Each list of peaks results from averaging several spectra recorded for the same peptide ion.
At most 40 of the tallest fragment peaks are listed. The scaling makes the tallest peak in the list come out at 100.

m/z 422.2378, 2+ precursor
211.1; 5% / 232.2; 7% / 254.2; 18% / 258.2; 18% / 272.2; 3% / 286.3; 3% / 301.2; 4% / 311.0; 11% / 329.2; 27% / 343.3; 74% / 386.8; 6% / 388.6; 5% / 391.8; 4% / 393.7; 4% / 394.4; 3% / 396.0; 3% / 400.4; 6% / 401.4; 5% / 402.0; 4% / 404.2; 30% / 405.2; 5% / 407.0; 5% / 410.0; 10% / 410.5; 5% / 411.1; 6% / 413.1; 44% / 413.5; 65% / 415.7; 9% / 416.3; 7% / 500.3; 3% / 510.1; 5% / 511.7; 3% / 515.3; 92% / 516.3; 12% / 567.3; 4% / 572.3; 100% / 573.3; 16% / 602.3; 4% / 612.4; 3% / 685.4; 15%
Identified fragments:
y2: 232.2
y5: 515.3
y5²⁺: 258.2
y6: 572.3
y7: 685.4
y7²⁺: 343.3
y8²⁺: 386.8
b3: 272.2
b4: 329.2
b7: 612.4
b3-H2O: 254.2
a4: 301.2
prec-H2O²⁺: 413.5
y5 13C: 516.3
y6 13C: 573.3
Likeliest peptide: ASIGPSVGR
Chance of being right: 99%
Chemical formula: C35H62N12O12 | Monoisotopic mass: 842.4610 Da | Explained intensity: 71% | Protein match: General negative regulator of transcription subunit 2 (not2, P87240) | Protein positions: 20-28

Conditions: The sample derives from Schizosaccharomyces pombe. Fragmentation by CID. Fragment masses are of low resolution, good to about 0.5 m/z.